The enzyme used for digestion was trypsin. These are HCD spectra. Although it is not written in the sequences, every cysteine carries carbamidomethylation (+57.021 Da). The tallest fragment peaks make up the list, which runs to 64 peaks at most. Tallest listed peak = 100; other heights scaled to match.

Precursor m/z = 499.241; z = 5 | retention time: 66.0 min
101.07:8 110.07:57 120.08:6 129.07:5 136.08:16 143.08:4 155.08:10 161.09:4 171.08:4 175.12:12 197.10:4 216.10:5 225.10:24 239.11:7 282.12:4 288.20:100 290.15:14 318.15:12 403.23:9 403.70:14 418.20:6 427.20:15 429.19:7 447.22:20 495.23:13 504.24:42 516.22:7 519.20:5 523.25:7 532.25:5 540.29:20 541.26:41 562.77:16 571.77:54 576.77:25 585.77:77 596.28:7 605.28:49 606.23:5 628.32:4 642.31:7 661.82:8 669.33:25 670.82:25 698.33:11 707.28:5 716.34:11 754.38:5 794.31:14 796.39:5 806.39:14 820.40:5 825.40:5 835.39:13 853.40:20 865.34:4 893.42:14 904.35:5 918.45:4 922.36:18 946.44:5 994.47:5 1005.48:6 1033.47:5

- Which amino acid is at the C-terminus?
  R = arginine.

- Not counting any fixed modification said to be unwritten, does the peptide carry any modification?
  None.

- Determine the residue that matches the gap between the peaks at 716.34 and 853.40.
  That is a gap of 137.06, so it matches histidine (H) (residue mass 137.06).

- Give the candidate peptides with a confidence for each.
  HSGFSVTHPGYLGASTSHEHDLR
Probability correct: 99%
Close rivals: nothing close

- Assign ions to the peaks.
  101.07,internal-GA-CO
110.07,immonium H
120.08,immonium F
129.07,internal-GA
136.08,immonium Y
155.08,internal-PG
175.12,y1
197.10,a2
216.10,internal-GAS
225.10,b2
239.11,internal-TH
282.12,b3
288.20,y2
318.15,internal-PGY
403.23,y3
403.70,y6 2+
418.20,b8-H2O 2+
427.20,b8 2+
429.19,b4
447.22,y7 2+
495.23,b10-H2O 2+
504.24,b10 2+
516.22,b5
519.20,internal-HEHD
532.25,y9-H2O 2+
540.29,y4
541.26,y9 2+
576.77,y10 2+
585.77,b11 2+
596.28,y11-H2O 2+
605.28,y11 2+
642.31,b12 2+
669.33,y5
670.82,b13 2+
698.33,b7-H2O
716.34,b7
806.39,y6
820.40,y15 2+
825.40,a8
835.39,b8-H2O
853.40,b8
893.42,y7
994.47,y8

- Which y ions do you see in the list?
  y1, y2, y3, y4, y5, y6, y7, y8, y9, y10, y11 and y15.

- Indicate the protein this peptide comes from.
  Kallikrein-12 (KLK12, Q9UKR0), residues 88 to 110.